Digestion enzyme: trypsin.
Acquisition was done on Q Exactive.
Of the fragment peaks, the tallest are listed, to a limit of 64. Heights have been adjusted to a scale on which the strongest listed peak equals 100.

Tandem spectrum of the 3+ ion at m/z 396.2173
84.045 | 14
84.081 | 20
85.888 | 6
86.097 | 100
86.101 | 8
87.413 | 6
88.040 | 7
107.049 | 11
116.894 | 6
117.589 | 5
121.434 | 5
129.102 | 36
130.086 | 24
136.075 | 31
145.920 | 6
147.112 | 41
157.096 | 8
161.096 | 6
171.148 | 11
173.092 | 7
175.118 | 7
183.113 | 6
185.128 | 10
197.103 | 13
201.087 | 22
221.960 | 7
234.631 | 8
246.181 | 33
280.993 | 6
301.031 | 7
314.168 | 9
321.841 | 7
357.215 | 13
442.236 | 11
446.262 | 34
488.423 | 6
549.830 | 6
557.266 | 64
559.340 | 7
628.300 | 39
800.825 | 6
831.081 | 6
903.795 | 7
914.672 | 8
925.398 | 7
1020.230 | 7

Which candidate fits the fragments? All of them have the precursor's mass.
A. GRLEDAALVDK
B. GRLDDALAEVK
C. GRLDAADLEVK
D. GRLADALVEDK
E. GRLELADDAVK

Which one? B, GRLDDALAEVK. Match counts for b and y ions: 1 for A, 7 for B, 3 for C, 1 for D and 2 for E.

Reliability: secure, 99%
Peaks accounted for: [(147.112, "y1 +K"), (246.181, "y2 +V"), (446.262, "y4 +AE"), (559.340, "y5 +L"), (442.236, "b4"), (557.266, "b5 +D"), (628.300, "b6 +A"), (129.102, "y1-H2O"), (130.086, "y1-NH3"), (357.215, "y3-H2O"), (197.103, "b2-NH3"), (173.092, "internal AE-CO"), (185.128, "internal AL"), (201.087, "internal AE"), (314.168, "internal LAE"), (84.045, "imm(E-H2O)"), (84.081, "imm(K-NH3)"), (86.097, "imm(L/I)"), (88.040, "imm(D)")]